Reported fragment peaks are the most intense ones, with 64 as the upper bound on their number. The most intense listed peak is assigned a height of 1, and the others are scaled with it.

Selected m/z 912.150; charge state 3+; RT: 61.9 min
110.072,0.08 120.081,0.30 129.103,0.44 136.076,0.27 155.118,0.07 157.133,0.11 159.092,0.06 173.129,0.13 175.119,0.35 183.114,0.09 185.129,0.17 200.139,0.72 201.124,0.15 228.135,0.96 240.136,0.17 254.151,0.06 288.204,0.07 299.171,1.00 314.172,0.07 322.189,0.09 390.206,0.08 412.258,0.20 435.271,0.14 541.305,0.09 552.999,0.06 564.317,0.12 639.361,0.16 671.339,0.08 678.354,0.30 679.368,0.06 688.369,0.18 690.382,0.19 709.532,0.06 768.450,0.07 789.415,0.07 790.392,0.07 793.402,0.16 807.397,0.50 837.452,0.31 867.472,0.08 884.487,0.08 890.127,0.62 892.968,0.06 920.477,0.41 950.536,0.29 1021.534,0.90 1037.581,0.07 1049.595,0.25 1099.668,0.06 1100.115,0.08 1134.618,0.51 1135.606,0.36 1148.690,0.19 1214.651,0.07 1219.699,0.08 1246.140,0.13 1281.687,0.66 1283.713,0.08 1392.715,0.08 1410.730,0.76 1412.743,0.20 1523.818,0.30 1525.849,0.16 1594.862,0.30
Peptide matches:
  [Acetyl]-KDALEGEKNIAIEFLTLENEIFR - high
  KDALEGEK[Acetyl]NIAIEFLTLENEIFR - very low
Localization is not certain.
Modifications: acetylation on the N-terminus
Elemental formula: C123H196N30O40
Theoretical neutral mass: 2733.4225 Da
Intensity explained: 48%
Bonds covered: 13 of 22
Protein: Structural maintenance of chromosomes protein 4 (SMC4, Q9NTJ3)
Residues: 295-317
Protein's organism: Homo sapiens
Measured neutral mass: 2733.428 Da
Stretches of unproven order: K1-I10
Fragment annotation, taking the likeliest candidate: immonium F 120.081, y1 175.119, internal NIA 299.171, internal ALE 314.172, y2 322.189, internal IEF 390.206, internal NIAI 412.258, y3 435.271, y4 564.317, y5 678.354, y13-NH3²⁺ 789.415, y6 807.397, y7 920.477, y8 1021.534, y9 1134.618, y10 1281.687, y11-H2O 1392.715, y11 1410.730, y12 1523.818, y13 1594.862

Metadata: Sample from Homo sapiens. Ions fragmented via HCD.